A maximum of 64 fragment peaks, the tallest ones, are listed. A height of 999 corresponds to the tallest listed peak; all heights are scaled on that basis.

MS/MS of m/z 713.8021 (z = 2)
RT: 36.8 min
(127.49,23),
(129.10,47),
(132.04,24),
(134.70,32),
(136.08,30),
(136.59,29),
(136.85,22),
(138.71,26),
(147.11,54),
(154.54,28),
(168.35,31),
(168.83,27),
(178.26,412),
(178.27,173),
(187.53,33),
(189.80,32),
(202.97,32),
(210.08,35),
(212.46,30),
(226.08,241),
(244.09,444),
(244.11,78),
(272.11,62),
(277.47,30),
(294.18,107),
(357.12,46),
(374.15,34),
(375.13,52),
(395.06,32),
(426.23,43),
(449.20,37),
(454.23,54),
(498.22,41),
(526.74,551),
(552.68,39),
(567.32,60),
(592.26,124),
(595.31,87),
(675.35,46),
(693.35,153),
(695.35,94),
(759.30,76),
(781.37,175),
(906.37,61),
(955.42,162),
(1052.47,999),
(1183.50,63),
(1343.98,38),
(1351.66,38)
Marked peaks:
y1: 147.11
y2: 294.18
y5: 595.31
y7: 781.37
y8: 955.42
y9: 1052.47
y9^2+: 526.74
y10^2+: 592.26
b2: 244.09
b3: 375.13
y1-18: 129.10
b2-18: 226.08
b3-18: 357.12
internal PC(pam)-28: 244.11
internal PC(pam): 272.11
internal TAEF: 449.20
Putative peptide: ENMPC(pam)GETAEFK
Probability correct: 90%
Close rivals: nothing close
Mods: propionamide on C5; Elemental formula: C59H91N15O22S2; Intensity explained: 63%; Backbone bonds with an ion: 7 of 11; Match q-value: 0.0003; Protein match: Oxidation resistance protein 1 (OXR1, A0A096NYI7); Residues: 460-471; Precursor neutral mass: 1425.590 Da; Stretches of unproven order: E1-N2, G6-E7, T8-E10

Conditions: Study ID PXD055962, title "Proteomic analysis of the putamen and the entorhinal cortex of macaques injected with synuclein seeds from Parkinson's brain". The sample: organism: Papio (baboon). Protease used: trypsin. MS2 spectra: HCD, acquired on Orbitrap Fusion Lumos.